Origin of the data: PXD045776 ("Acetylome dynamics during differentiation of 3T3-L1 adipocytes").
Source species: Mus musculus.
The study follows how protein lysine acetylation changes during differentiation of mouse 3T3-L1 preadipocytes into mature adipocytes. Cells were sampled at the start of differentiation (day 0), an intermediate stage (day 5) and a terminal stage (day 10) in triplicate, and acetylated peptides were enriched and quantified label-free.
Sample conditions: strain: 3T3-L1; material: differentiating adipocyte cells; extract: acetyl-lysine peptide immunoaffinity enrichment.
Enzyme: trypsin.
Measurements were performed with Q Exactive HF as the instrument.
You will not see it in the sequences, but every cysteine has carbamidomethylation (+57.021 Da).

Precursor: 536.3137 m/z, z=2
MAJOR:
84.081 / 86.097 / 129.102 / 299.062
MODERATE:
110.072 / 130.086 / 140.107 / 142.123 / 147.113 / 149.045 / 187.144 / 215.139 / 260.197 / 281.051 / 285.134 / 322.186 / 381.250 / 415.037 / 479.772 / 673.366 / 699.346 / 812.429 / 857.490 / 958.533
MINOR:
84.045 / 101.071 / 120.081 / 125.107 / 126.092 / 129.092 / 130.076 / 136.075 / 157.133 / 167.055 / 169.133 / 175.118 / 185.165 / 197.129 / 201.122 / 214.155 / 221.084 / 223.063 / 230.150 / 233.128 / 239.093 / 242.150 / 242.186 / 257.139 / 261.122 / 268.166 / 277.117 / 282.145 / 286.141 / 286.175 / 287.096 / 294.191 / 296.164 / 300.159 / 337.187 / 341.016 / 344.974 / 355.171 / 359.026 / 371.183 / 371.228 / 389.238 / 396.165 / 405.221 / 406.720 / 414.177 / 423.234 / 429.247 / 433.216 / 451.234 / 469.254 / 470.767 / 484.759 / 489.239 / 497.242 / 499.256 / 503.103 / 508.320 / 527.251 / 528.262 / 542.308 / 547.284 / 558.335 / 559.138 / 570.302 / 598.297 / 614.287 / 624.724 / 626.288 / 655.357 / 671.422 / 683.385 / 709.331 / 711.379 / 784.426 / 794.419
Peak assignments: imm E-H2O = 84.045, imm K-NH3 = 84.081, imm L/I = 86.097, imm H = 110.072, imm F = 120.081, y1-H2O = 129.102, y1-NH3 = 130.086, y1 = 147.113, a2 = 187.144, b2-H2O = 197.129, b2 = 215.139, y2-H2O = 242.186, internal-HF-CO = 257.139, y2 = 260.197, internal-TK(+56.03)-H2O = 268.166, internal-FE = 277.117, internal-HF = 285.134, internal-TK(+56.03) = 286.175, internal-K(+56.03)H-CO = 294.191, internal-K(+56.03)H = 322.186, y5(2+) = 337.187, y3-H2O = 371.228, b3-H2O = 381.250, y3 = 389.238, internal-HFE-H2O = 396.165, b6(2+) = 406.720, internal-HFE = 414.177, internal-TK(+56.03)H = 423.234, y6(2+) = 429.247, internal-K(+56.03)HF = 469.254, y7-H2O(2+) = 470.767, y7(2+) = 479.772, internal-TK(+56.03)HF = 570.302, internal-K(+56.03)HFE = 598.297, y5-H2O = 655.357, y5 = 673.366, b5 = 683.385, b6-H2O = 794.419, b6 = 812.429, y6 = 857.490, y7 = 958.533
Sequence: ITK(+56.03)HFELK [very likely, 90%]
Elemental formula: C51H82N12O13 | Explained intensity: 64% | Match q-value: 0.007 | Protein match: GTP:AMP phosphotransferase AK3, mitochondrial (Ak3, Q9WTP7) | Residues: 27-34 | Taxon: Mus musculus | Observed mass: 1070.613 Da